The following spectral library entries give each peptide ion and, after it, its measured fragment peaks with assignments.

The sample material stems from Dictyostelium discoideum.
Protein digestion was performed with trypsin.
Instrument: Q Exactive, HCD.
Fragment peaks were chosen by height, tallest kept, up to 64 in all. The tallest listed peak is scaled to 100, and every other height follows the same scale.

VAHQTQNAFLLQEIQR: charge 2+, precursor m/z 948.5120
155.093, 15 | 175.120, 21 y1 | 209.104, 18 int AH |
242.150, 7 int LQ | 249.099, 14 | 264.183, 6 |
266.126, 51 int HQ | 286.152, 8 y2-NH3 | 290.162, 20 b3-H2O |
303.179, 17 y2 | 305.137, 7 | 308.173, 100 b3 |
325.199, 25 | 337.162, 12 int AHQ | 365.158, 9 |
367.172, 9 int HQT | 371.193, 7 int LQE | 408.237, 7 a4 |
416.263, 27 y3 | 436.232, 43 b4 | 519.269, 12 b5-H2O |
526.230, 8 | 537.278, 16 b5 | 545.305, 25 y4 |
656.344, 9 y5-NH3 | 665.338, 12 b6 | 673.366, 44 y5 |
680.311, 9 | 762.353, 6 b7-NH3 | 765.470, 7 |
779.388, 10 b7 | 781.703, 6 | 786.448, 55 y6 |
808.437, 6 | 828.392, 6 | 837.427, 7 |
845.945, 15 | 846.442, 18 | 850.418, 20 b8 |
854.452, 7 y14-H2O^2 | 854.947, 27 y14-NH3^2 | 863.458, 46 y14^2 |
890.462, 8 y15-NH3^2 | 899.532, 42 y7 | 931.992, 9 |
939.509, 14 precursor-H2O^2 | 939.996, 26 precursor-NH3^2 | 940.501, 37 precursor-NH3^2 iso1 |
997.485, 9 b9 | 1046.603, 50 y8 | 1110.575, 9 b10 |
1117.647, 36 y9 | 1231.681, 47 y10 | 1342.721, 12 y11-NH3 |
1359.745, 43 y11 | 1379.694, 13 | 1381.680, 7 |
1442.774, 8 y12-H2O | 1443.787, 12 y12-H2O iso1 | 1460.790, 97 y12 |
1461.791, 98 y12 iso1 | 1571.827, 22 y13-NH3 | 1588.856, 51 y13 |
1589.852, 61 y13 iso1
Estimated confidence: 99%

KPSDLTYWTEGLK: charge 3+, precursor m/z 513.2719
119.050, 5 | 120.081, 24 | 129.103, 54 y1-H2O |
130.066, 17 | 130.087, 11 y1-NH3 | 132.082, 5 |
136.076, 100 immonium Y | 143.119, 5 | 147.113, 24 y1 |
159.092, 50 immonium W | 170.061, 2 | 175.119, 4 |
187.087, 5 | 213.162, 3 | 215.141, 4 int LT |
226.154, 3 b2 | 229.156, 3 | 231.097, 4 int TE |
240.135, 4 | 243.136, 3 | 244.095, 3 |
249.124, 4 | 249.160, 9 | 260.198, 3 y2 |
275.210, 3 | 277.119, 3 | 288.121, 11 int TEG |
300.121, 10 int PSD | 317.221, 15 y3 | 358.686, 9 y6-NH3^2 |
373.209, 3 | 388.292, 5 | 428.214, 9 b4 |
446.261, 5 y4 | 483.223, 4 | 496.246, 3 b8^2 |
541.300, 13 b5 | 547.309, 35 y5 | 596.300, 8 |
624.338, 13 b6-H2O | 642.350, 22 b6 | 664.405, 4 |
733.390, 30 y6 | 747.414, 10 | 793.439, 5 |
805.412, 12 b7 | 812.408, 7 | 860.499, 3 |
896.452, 10 y7
Estimated confidence: 99%